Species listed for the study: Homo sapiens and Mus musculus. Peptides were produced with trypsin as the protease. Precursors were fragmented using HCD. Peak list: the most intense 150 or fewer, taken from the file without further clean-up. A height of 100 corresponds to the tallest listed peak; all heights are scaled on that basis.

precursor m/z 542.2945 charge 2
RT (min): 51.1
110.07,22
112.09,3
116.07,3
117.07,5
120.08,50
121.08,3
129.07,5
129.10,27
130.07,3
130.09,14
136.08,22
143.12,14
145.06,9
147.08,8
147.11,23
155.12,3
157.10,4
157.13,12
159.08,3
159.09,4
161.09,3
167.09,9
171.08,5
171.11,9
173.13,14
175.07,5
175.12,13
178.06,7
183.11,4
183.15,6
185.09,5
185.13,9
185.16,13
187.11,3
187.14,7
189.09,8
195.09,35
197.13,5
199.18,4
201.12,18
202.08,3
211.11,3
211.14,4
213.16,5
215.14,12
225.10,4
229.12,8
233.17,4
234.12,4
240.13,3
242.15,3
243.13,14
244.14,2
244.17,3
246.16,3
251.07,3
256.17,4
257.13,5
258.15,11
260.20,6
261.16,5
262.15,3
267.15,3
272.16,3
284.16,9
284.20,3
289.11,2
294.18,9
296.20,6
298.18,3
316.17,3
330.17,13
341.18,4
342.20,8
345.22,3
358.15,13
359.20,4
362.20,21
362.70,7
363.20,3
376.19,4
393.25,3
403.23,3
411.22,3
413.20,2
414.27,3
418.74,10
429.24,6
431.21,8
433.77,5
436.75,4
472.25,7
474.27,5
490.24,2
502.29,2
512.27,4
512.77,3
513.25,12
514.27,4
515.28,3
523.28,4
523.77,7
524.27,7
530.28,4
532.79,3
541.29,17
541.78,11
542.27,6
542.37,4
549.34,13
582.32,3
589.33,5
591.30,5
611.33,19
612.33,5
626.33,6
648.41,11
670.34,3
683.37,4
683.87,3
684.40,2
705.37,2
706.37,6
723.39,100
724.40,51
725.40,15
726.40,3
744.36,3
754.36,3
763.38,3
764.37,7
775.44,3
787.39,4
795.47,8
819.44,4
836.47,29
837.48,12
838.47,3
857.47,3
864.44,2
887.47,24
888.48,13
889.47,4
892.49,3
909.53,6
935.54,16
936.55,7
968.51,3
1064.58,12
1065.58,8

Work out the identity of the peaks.
147.11 = y1 +K; 294.18 = y2 +F; 393.25 = y3 +V; 549.34 = y5 +GV; 648.41 = y6 +V; 795.47 = y7 +F; 909.53 = y8 +N; 175.07 = b2 +SS; 289.11 = b3 +N; 129.10 = y1-H2O; 130.09 = y1-NH3; 892.49 = y8-NH3; 147.08 = a2; 120.08 = imm F; 121.08 = imm F isotope

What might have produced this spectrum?
SSNFVGVVFK, probability 0.99

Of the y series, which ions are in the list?
y1, y2, y3, y5, y6, y7 and y8.

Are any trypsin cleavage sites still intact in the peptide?
The peptide contains none.